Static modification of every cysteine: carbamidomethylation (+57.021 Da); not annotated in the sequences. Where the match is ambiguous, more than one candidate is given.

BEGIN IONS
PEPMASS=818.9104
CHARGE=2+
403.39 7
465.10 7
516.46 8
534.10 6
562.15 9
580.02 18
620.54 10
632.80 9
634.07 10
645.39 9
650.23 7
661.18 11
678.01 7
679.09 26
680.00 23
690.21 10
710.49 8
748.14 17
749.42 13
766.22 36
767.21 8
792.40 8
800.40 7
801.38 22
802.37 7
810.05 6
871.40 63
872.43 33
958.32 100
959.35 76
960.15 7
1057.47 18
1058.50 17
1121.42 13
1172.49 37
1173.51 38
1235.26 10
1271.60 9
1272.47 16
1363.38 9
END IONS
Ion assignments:
| m/z | ion |
|---|---|
| 645.39 | y5 |
| 871.40 | y7 |
| 958.32 | y8 |
| 1057.47 | y9 |
| 1172.49 | y10 |
| 1271.60 | y11 |
| 465.10 | b4 |
| 766.22 | b7 |
| 1121.42 | b10 |
| 562.15 | b5-H2O |
| 661.18 | b6-H2O |
| 810.05 | precursor-H2O++ |
| 767.21 | b7 M+1 |
| 872.43 | y7 M+1 |
| 959.35 | y8 M+1 |
Putative peptide: FAFVDVSPEELQQK
Confidence in the match: confident, 99%
Chemical formula: C75H113N17O24 | Mass error: -5.0 ppm | Matched intensity: 58% | Order not fixed by the main ion series: F1-F3, P8-E9, L11-K14

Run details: The sample material stems from Oryza sativa. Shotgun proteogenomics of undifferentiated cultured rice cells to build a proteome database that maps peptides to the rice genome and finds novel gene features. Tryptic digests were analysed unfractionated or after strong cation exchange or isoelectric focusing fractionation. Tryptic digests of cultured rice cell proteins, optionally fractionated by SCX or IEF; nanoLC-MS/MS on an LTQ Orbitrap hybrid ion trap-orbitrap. Recorded for this sample: material: undifferentiated cultured cells; extract: tryptic digest; fraction: IEF fraction 1. Peptides were generated by digestion with trypsin. Measured on LTQ Orbitrap. Fragments were measured at unit resolution, so match them within 0.5 m/z.